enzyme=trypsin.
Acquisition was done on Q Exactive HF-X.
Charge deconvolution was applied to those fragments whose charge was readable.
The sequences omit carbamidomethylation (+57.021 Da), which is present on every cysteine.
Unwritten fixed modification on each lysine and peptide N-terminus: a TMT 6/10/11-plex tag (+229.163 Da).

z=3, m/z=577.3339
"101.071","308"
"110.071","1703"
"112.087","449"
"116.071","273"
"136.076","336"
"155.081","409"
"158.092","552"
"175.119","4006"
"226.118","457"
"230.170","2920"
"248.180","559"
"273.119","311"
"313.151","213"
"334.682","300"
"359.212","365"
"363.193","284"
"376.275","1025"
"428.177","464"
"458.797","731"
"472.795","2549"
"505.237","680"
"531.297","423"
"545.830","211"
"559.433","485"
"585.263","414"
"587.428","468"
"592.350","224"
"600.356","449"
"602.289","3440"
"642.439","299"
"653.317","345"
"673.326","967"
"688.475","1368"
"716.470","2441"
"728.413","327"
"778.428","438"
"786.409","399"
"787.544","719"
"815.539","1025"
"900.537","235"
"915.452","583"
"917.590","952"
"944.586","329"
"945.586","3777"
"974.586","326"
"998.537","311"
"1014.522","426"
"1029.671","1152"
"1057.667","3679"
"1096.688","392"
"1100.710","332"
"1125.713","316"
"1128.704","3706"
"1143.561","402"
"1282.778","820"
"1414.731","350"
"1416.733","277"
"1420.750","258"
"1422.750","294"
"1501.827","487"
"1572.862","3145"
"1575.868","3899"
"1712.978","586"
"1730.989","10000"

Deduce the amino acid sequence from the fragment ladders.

With a charge of 3+, the precursor at m/z 577.3339 amounts to 1728.980 Da as a neutral molecule.

y ions read from the C-terminal end; the starting point is water plus a proton (19.018):
y1 175.119: +156.101 = R
y(n) 505.237: +330.118 = an unassigned stretch
y(n) 602.289: +97.052 = P
y(n) 673.326: +71.037 = A
y(n) 786.409: +113.083 = L/I
y(n) 915.452: +129.043 = E
y(n) 1014.522: +99.070 = V
y(n) 1143.561: +129.039 = E
MH+ minus the last y ion: 586.43 = K(+229.16) with the terminal +229.16

b ladder, starting at 1.007 for a proton, read from the N-terminus:
b1 587.428: +586.421 = K(+229.16) with the terminal +229.16
b2 716.470: +129.042 = E
b3 815.539: +99.069 = V
b4 944.586: +129.047 = E
b5 1057.667: +113.081 = L/I
b6 1128.704: +71.037 = A
b8 1282.778: +154.074 = a gap (could be G + P, in either order)

Joining the ladders at b 1282.778 and y 505.237: 57.02 = G
Joining the ladders at b 1282.778 and y 175.119: 273.10 = a gap (could be C(+57.02) + L/I, or S + W, in either order)

These singly charged ions give only part of the sequence: KEVELAPG[273.10]R. Any L could be I.

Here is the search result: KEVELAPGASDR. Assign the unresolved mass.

273.10 Da is ASD, whose residues add up to 273.096.
Its calculated mass is 1728.978 Da, and the precursor gives 1728.980.

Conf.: 99%
Peak annotations:
imm. R-NH3	112.087
internal PG	155.081
y1-NH3	158.092
y1	175.119
internal APG	226.118
tag ion	230.170
y2-NH3	273.119
internal PGAS	313.151
internal PGASD	428.177
b4^2	472.795
y5	505.237
a1	559.433
y6-NH3	585.263
b1	587.428
y6	602.289
y7	673.326
a2	688.475
b2	716.470
y8	786.409
a3	787.544
b3	815.539
y9	915.452
b4	944.586
y10	1014.522
a5	1029.671
b5	1057.667
a6	1100.710
b6	1128.704
y11	1143.561
b8	1282.778